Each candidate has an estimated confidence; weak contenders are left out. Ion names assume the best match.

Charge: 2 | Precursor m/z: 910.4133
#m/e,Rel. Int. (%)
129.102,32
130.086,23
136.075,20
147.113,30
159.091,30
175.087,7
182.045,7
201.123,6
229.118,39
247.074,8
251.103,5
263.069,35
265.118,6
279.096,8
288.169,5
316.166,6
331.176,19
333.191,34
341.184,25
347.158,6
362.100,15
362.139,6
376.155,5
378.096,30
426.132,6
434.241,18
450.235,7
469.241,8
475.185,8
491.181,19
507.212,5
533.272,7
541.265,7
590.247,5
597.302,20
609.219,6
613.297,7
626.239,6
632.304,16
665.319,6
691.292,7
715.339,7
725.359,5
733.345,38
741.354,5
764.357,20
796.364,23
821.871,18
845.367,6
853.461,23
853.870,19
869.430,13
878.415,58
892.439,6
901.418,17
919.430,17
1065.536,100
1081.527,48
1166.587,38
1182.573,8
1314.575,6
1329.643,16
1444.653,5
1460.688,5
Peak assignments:
  147.113 y1 +K
  333.191 y2 +W
  434.241 y3 +T
  597.302 y4 +Y
  725.359 y5 +Q
  853.461 y6 +K
  1065.536 y8 +PD
  533.272 y8(2+)
  1166.587 y9 +T
  1329.643 y10 +Y
  665.319 y10(2+)
  1444.653 y11 +D
  796.364 y12(2+) +M(+15.99)
  853.870 y13(2+) +D
  229.118 b2 +ID
  376.155 b3 +M(+15.99)
  491.181 b4 +D
  129.102 y1-18
  130.086 y1-17
  316.166 y2-17
  764.357 y12-64(2+)
  821.871 y13-64(2+)
  845.367 y13-17(2+)
  590.247 b5-64
  691.292 b6-64
  201.123 a2
  878.415 precursor-64(2+)
  901.418 precursor-18(2+)
  251.103 internal DY-28
  263.069 internal DM(+15.99)
  265.118 internal YT
  279.096 internal DY
  341.184 internal PDK
  378.096 internal DM(+15.99)D
  426.132 internal M(+15.99)DY
  469.241 internal PDKQ
  632.304 internal PDKQY
  136.075 immonium Y
  159.091 immonium W
Possible peptides:
  IDM(+15.99)DYTPDKQYTWK, confident, 99%
Mods: oxidation on M3; Mass error: -0.8 ppm; Matched intensity: 75%; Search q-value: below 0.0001; Residues whose order the peaks leave open: P7-D8

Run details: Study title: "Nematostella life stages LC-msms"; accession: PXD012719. Species: Nematostella vectensis. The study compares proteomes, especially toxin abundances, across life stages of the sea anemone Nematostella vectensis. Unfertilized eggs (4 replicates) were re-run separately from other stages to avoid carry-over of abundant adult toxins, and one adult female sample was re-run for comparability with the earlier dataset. The peptides come from proteins digested with trypsin. MS2 spectra: HCD, acquired on Q Exactive.